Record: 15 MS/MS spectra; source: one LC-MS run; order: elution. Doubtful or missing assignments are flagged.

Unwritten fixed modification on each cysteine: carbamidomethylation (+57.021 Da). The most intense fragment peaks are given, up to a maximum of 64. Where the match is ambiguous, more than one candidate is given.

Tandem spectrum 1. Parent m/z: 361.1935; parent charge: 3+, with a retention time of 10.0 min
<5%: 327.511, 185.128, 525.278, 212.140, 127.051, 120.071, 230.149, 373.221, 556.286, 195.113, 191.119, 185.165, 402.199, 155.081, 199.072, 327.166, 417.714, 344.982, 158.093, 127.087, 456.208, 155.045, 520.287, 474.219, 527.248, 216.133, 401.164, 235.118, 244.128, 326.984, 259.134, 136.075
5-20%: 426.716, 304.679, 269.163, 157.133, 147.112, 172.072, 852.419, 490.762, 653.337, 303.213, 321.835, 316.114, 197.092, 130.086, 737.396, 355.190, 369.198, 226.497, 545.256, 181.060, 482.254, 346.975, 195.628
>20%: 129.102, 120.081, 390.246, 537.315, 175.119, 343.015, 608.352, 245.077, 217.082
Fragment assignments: y1 +R 175.119, y2 +K 303.213, y3 +S 390.246, y3²⁺ 195.628, y4 +F 537.315, y4²⁺ 269.163, y5 +A 608.352, y5²⁺ 304.679, y6 +E 737.396, y6²⁺ 369.198, y7 +D 852.419, y7²⁺ 426.716, b2 +SK(me) 230.149, b4 +DE 474.219, b5 +A 545.256, y1-NH3 158.093, y3-NH3 373.221, y4-NH3 520.287, y7-H2O²⁺ 417.714, b2-H2O 212.140, b3-H2O 327.166, b4-H2O 456.208, b5-H2O 527.248, parent-H2O³⁺ 355.190, internal SK 216.133, internal DE-CO 217.082, internal DE 245.077, internal DEA 316.114, imm(F) 120.081
Candidate sequences:
* SK(me)DEAFSKR (prob. 70%)

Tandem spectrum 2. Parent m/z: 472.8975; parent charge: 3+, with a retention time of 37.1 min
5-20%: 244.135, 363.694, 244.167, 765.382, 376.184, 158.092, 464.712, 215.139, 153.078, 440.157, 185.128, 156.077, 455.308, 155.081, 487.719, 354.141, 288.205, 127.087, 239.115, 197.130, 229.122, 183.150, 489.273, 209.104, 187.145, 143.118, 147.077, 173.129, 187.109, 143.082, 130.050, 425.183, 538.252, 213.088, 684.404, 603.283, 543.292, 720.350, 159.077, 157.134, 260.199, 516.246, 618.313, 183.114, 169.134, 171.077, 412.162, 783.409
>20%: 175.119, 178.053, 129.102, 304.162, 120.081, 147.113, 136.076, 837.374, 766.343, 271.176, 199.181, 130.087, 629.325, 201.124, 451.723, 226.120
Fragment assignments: y1 +R 175.119, y2 +E 304.162, y4 +PD 516.246, y5 +S 603.283, y6 +Y 766.343, y7 +A 837.374, y8²⁺ +H 487.719, y9²⁺ +T 538.252, y1-NH3 158.092, a2 199.181, internal DTH 354.141, internal DTHA 425.183, imm(Y) 136.076
Candidate sequences:
* LLDTHAYSPDER (prob. 99%)
Theoretical neutral mass: 1415.6681 Da | Specificity: one end was not made by the enzyme

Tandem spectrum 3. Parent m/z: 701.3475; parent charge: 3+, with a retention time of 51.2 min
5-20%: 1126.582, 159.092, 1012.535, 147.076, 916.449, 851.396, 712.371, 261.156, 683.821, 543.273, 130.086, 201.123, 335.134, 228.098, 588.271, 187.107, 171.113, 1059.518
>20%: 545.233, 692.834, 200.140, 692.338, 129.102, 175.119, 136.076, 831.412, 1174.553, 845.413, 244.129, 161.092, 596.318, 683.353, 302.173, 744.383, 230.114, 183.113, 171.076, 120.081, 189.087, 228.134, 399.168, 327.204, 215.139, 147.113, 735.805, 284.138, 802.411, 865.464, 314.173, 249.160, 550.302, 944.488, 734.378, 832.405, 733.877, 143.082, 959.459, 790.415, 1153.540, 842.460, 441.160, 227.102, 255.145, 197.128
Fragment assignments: y1 +R 175.119, y7 845.413, y8 +N 959.459, y10 +GH 1153.540, y12²⁺ +IV 683.353, y13²⁺ +T 733.877, y14²⁺ +I 790.415, b2 +TS 189.087, b2-H2O 171.076, b3-H2O 228.098, a2 161.092, internal GNY 335.134, imm(Y) 136.076, y13²⁺+i 734.378
Candidate sequences:
* TSGNYITIVGHNPDEGK(carb)TR (prob. 35%)

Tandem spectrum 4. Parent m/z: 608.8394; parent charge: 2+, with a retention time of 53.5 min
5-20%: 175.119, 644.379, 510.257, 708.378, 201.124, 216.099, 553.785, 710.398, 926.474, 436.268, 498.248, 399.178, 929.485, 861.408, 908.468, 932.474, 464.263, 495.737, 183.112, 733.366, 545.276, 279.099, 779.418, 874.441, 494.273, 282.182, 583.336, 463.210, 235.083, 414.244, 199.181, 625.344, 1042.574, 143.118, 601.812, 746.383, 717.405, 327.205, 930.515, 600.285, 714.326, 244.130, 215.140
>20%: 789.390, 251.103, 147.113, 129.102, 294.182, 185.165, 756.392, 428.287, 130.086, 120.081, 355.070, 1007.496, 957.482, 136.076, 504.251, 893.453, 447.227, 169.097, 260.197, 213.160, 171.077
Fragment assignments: y1 +K 147.113, y2 +I 260.197, y4 +PA 428.287, b3 +(carb)-TIR 414.244, b6 +YPD 789.390, b8 +PA 957.482, y1-H2O 129.102, y1-NH3 130.086, a8 929.485, internal PAI 282.182, imm(Y) 136.076
Candidate sequences:
* (carb)-TIRYPDPAIK (prob. 30%)

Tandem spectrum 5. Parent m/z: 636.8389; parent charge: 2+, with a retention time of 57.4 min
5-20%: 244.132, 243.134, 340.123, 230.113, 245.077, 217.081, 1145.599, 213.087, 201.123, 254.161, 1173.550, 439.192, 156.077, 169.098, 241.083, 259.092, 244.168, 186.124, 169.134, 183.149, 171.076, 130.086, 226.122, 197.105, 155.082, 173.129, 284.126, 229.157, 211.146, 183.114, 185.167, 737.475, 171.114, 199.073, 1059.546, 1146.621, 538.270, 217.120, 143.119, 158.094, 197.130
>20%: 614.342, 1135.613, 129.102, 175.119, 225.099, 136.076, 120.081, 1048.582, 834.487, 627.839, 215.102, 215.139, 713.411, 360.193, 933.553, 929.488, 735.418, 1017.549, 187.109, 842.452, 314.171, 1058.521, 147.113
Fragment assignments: -
Candidate sequences: unassigned

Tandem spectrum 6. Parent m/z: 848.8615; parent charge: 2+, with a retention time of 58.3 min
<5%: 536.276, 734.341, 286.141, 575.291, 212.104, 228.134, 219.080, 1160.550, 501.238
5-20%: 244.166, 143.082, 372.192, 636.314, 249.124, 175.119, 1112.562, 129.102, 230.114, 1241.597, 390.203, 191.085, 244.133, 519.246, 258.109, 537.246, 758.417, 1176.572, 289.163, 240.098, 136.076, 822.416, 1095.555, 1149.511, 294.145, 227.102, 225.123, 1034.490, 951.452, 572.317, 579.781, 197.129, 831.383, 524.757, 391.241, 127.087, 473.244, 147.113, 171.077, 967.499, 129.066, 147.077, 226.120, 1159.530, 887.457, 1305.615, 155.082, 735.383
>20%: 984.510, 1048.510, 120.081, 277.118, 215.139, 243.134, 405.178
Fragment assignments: y1 +K 147.113, y2 +P 244.166, y8 1034.490, y9 +D 1149.511, b2 +SM 219.080, y1-H2O 129.102, a2 191.085, imm(F) 120.081, imm(Y) 136.076
Candidate sequences:
* SMGGSQDSTYEYFPK (prob. 80%)

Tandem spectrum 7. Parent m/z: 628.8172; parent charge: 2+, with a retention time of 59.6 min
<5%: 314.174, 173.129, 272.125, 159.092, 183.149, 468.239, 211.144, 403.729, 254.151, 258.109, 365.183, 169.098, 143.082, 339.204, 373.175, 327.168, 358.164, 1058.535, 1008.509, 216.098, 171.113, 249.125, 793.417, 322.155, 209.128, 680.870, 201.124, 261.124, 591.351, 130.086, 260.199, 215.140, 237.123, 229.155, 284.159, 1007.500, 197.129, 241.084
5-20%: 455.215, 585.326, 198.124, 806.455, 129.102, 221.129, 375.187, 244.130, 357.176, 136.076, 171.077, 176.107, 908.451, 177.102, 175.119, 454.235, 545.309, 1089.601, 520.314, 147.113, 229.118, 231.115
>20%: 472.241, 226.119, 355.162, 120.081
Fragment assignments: y1 +K 147.113, y2 +I 260.199, y4 +PY 520.314, y5 +A 591.351, y7 +SD 793.417, y8 +D 908.451, y9 +V 1007.500, b2 +FT 249.125, y1-H2O 129.102, y1-NH3 130.086, b2-H2O 231.115, a2 221.129, imm(F) 120.081, imm(Y) 136.076, y9+i 1008.509
Candidate sequences:
* FTVDSDAPYIK as its M+1 isotope (prob. 90%)
Theoretical neutral mass: 1254.6132 Da

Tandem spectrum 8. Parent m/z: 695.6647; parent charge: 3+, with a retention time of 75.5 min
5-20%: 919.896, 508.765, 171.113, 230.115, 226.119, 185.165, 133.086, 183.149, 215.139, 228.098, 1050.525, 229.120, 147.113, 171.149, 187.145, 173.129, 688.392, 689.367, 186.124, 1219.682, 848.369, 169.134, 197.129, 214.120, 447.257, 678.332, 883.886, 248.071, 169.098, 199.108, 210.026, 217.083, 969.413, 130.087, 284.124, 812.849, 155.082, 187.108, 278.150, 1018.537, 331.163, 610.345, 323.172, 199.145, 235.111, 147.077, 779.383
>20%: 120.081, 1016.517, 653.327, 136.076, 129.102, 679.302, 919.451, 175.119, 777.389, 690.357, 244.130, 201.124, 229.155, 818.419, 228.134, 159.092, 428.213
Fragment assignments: y1 +R 175.119, y5 689.367, y6 +E 818.419, y7 +T 919.451, y8 +P 1016.517, y8²⁺ 508.765, b8 969.413, imm(F) 120.081, imm(Y) 136.076, imm(W) 159.092
Candidate sequences:
* EYKDNDGFVPTESWLQR as its M+1 isotope (prob. 85%)
Theoretical neutral mass: 2082.9647 Da

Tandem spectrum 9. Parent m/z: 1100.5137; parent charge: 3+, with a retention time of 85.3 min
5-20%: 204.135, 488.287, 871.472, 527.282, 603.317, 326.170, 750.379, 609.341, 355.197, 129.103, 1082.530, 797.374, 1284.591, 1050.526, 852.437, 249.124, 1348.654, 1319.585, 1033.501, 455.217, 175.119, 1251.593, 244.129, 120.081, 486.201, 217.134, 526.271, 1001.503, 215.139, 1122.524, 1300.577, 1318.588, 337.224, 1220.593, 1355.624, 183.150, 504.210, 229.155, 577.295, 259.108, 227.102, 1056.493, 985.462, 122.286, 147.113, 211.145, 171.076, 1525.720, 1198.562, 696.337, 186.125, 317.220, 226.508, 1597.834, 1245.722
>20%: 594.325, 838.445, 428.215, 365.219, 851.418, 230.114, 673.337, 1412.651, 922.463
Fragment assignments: y1 +K 147.113, y2 +G 204.135, y3 +L 317.220, y5 +GN 488.287, y6 +D 603.317, y7 +F 750.379, y8 +T 851.418, y9 +A 922.463, y10 +Q 1050.526, y12 +SM(ox) 1284.591, y13 +A 1355.624, y14 +G 1412.651, y15 +L 1525.720, b12 1318.588, y1-H2O 129.103, y2-H2O 186.125, y10-NH3 1033.501, y12-CH4SO 1220.593, y14-CH4SO 1348.654, b2-H2O 259.108, b5-H2O 504.210, b12-H2O 1300.577, a2 249.124, internal PLD 326.170, internal PEK 355.197, internal PLDE 455.217, imm(F) 120.081, b12+i 1319.585
Candidate sequences:
* EFGSTPEKPEDTPLDELGASM(ox)QATFDGNLGK as its M+2 isotope (prob. 90%)
Theoretical neutral mass: 3296.5031 Da

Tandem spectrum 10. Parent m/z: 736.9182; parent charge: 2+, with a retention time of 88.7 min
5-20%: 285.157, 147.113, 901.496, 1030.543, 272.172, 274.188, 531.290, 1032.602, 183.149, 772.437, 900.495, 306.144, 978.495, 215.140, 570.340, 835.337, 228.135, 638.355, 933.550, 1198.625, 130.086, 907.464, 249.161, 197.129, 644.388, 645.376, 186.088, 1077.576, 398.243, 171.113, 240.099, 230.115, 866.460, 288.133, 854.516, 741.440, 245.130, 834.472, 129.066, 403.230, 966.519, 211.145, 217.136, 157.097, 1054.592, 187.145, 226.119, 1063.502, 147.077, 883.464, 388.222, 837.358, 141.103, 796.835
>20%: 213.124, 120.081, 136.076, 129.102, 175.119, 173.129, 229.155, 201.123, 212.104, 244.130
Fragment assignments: y1 +R 175.119, y2 +P 272.172, y6 570.340, y7 +K(carb) 741.440, y8 +L 854.516, y10 +AE 1054.592, b3 +GFT 306.144, y9-NH3 966.519, b3-H2O 288.133, imm(F) 120.081
Candidate sequences:
* GFTLAELK(carb)AAGVPR (prob. 85%)
Theoretical neutral mass: 1471.8147 Da

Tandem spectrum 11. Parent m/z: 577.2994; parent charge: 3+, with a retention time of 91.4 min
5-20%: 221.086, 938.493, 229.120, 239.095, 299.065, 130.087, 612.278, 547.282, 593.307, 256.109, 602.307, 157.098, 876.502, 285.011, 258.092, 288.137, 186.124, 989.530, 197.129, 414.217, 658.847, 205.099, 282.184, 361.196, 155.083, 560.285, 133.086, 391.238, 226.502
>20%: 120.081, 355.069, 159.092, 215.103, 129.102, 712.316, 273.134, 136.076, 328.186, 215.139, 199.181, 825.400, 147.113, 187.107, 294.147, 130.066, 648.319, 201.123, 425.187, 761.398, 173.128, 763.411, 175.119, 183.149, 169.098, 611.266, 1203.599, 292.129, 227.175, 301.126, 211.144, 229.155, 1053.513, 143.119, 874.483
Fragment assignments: y1 +W 205.099, y2 +S 292.129, y3²⁺ +H 215.103, y10 1203.599, y10²⁺ 602.307, y11²⁺ +L 658.847, b2 +NW 301.126, b3 +L 414.217, b13²⁺ 763.411, y10-H2O²⁺ 593.307, a2 273.134, imm(Y) 136.076, imm(W) 159.092
Candidate sequences:
* NWLLSASLRPYHSW (prob. 50%)

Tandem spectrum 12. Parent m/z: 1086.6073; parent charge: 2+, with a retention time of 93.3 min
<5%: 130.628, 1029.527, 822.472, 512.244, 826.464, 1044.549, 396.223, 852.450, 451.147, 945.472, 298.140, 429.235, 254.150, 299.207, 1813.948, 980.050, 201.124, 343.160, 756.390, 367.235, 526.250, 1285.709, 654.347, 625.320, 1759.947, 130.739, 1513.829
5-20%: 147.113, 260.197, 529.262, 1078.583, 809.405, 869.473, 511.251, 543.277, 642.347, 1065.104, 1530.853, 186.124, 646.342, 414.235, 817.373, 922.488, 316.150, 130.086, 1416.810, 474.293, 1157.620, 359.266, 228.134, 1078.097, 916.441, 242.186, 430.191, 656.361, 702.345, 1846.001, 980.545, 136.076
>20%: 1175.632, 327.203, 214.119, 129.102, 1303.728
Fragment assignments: y1 +K 147.113, y2 +L 260.197, y3 +V 359.266, y4 +D 474.293, y6 +GD 646.342, y7 +Y 809.405, y8 +I 922.488, y10 +GV 1078.583, y11 +P 1175.632, y12 +K 1303.728, y13 +L 1416.810, y14 +N 1530.853, y15²⁺ +L 822.472, y17 +SD 1846.001, y18²⁺ +L 980.050, b2 +(carb)-GI 214.119, b3 +L 327.203, b4 +S 414.235, b5 +D 529.262, b6 +L 642.347, b7 +N 756.390, b8 +L 869.473, b17 1813.948, y1-H2O 129.102, y1-NH3 130.086, y2-H2O 242.186, y11-H2O 1157.620, y12-H2O 1285.709, y14-NH3 1513.829, b4-H2O 396.223, b5-H2O 511.251, b8-NH3 852.450, b9-NH3 980.545, a2 186.124, a3 299.207, internal LS 201.124, internal LN 228.134, internal PGV 254.150, internal LSD-H2O 298.140, internal LSD 316.150, internal DLN 343.160, internal PGVI 367.235, internal ILSD 429.235, internal SDLN 430.191, internal YGDD 451.147, imm(Y) 136.076
Candidate sequences:
* (carb)-GILSDLNLKPGVIYGDDVLK (prob. 90%)
Theoretical neutral mass: 2171.1838 Da

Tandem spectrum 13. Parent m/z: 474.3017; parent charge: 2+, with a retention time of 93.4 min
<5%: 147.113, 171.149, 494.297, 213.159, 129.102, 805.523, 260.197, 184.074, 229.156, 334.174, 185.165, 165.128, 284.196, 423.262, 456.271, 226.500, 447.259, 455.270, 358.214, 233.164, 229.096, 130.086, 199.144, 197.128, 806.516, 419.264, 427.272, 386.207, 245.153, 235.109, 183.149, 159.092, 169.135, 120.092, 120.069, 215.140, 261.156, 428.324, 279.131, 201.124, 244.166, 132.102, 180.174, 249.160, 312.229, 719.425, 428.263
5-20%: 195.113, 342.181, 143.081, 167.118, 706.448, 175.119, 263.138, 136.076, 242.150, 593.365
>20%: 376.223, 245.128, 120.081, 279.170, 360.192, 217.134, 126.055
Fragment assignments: y1 +K 147.113, y2 +L 260.197, y3 +Y 423.262, y4 +A 494.297, y5 +V 593.365, y6 +L 706.448, y7 +V 805.523, b1 +(carb)-V 143.081, b2 +V 242.150, y1-H2O 129.102, y1-NH3 130.086, imm(Y) 136.076
Candidate sequences:
* (carb)-VVLVAYLK (prob. 40%)

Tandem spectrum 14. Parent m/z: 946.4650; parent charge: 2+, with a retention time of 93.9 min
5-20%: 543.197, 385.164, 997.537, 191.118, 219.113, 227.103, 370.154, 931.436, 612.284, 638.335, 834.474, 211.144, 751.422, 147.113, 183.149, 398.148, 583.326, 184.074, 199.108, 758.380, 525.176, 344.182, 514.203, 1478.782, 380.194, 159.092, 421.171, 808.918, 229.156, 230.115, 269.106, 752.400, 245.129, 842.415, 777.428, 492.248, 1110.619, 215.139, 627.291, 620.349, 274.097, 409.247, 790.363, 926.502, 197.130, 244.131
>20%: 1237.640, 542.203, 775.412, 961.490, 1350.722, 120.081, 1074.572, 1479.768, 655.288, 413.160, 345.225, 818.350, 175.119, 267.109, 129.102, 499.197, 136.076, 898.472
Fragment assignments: y1 +R 175.119, y3 +AV 345.225, y7 775.412, y8 +W 961.490, y9 +L 1074.572, y10 +Y 1237.640, y11 +L 1350.722, y12 +E 1479.768, y13²⁺ +H 808.918, b3 +(carb)-TMH 413.160, b4 +E 542.203, b5 +L 655.288, b6 +Y 818.350, b7 +L 931.436, y7-NH3 758.380, a3 385.164, a5 627.291, internal FA-CO 191.118, internal FA 219.113, internal PF 245.129, internal HE 267.109, internal MH 269.106, internal HEL 380.194, internal MHE 398.148, imm(F) 120.081, imm(Y) 136.076, imm(W) 159.092
Candidate sequences:
* (carb)-TMHELYLWPFADAVR (prob. 90%)
Theoretical neutral mass: 1890.9087 Da

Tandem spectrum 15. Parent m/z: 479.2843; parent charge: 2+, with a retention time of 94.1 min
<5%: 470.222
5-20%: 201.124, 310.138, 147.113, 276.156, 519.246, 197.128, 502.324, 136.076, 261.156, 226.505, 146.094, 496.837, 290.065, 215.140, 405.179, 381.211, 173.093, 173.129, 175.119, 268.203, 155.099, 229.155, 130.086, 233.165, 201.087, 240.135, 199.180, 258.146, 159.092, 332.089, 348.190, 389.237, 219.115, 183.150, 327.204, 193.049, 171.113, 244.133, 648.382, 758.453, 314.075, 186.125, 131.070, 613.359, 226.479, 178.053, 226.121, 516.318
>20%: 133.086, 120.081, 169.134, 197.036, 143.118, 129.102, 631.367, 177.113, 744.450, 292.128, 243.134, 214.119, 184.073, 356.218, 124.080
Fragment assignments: y1 +K 147.113, y2 +E 276.156, y3 +I 389.237, y4 +L 502.324, y5 +E 631.367, y6 +L 744.450, b2 +(carb)-GL 214.119, b3 +L 327.204, y1-H2O 129.102, y1-NH3 130.086, y2-H2O 258.146, y5-H2O 613.359, a2 186.125
Candidate sequences:
* (carb)-GLLELIEK (prob. 85%)
Theoretical neutral mass: 956.5542 Da

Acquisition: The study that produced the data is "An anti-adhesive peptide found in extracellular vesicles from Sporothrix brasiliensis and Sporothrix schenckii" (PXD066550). Derived from Sporothrix sp. Digestion of the proteins employed trypsin. MS instrument: Orbitrap Exploris 480 | fragmentation: HCD.